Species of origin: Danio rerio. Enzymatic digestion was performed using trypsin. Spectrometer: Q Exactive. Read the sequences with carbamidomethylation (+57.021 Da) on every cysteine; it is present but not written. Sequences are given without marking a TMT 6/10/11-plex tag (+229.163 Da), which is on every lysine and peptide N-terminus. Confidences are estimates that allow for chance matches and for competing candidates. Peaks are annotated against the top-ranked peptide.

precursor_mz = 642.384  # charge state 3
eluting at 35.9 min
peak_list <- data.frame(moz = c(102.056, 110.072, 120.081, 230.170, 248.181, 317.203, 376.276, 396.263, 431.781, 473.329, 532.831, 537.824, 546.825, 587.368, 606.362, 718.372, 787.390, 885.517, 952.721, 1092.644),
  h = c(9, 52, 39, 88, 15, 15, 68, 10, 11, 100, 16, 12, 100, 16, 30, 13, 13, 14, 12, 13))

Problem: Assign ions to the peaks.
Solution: y1 = 376.276 | y2 = 473.329 | y3 = 587.368 | b3²⁺ = 396.263 | b4²⁺ = 431.781 | b6 = 1092.644 | b6²⁺ = 546.825 | b6-H2O²⁺ = 537.824 | immonium E = 102.056 | immonium F = 120.081 | intact tag = 230.170

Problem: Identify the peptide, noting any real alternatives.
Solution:
  KFGATEFVNPK, probability 99%

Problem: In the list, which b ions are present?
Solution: b3, b4 and b6.

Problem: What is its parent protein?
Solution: S-(hydroxymethyl)glutathione dehydrogenase (adh5, Q6NXA6), residues 236 to 246.